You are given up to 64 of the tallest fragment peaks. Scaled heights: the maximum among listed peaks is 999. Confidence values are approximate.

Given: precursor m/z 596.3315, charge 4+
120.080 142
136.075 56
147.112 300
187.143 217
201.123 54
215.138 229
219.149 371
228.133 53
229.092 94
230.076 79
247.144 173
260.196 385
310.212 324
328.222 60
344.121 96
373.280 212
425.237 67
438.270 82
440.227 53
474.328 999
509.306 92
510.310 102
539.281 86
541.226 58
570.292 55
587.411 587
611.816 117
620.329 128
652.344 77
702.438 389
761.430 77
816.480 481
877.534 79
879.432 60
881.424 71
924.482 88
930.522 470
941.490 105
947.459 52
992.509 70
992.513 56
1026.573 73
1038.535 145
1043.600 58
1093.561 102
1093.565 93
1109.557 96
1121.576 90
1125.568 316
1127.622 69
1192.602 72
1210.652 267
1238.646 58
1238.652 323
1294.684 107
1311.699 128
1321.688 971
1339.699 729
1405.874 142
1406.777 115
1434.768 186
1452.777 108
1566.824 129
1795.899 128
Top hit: VFKNSK(+57.02)YNSLTINNDITLLK
Assignment confidence: 35%
Other candidates: VFK(+57.02)NSKYNSLTINNDITLLK, 35%; (+57.02)-VFKNSKYNSLTINNDITLLK, 5%; something unlisted, 25%
These differ only in where the modification sits.
Labelled peaks, assuming the first: 120.080 (immonium F) | 136.075 (immonium Y) | 147.112 (y1) | 187.143 (y3 2+) | 201.123 (internal SL) | 215.138 (internal LT) | 219.149 (a2) | 228.133 (internal IN) | 229.092 (internal NN) | 230.076 (internal ND) | 247.144 (b2) | 260.196 (y2) | 310.212 (internal LTI-H2O) | 328.222 (internal LTI) | 344.121 (internal NND) | 373.280 (y3) | 474.328 (y4) | 587.411 (y5) | 702.438 (y6) | 761.430 (b6) | 816.480 (y7) | 930.522 (y8) | 1026.573 (y9-NH3) | 1038.535 (b8) | 1043.600 (y9) | 1125.568 (b9) | 1127.622 (y10-NH3) | 1210.652 (a10) | 1238.652 (b10) | 1311.699 (a11) | 1321.688 (b11-H2O) | 1339.699 (b11) | 1434.768 (b12-H2O) | 1452.777 (b12) | 1566.824 (b13) | 1795.899 (b15)

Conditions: The protease used was trypsin. Tandem mass spectra were obtained by HCD.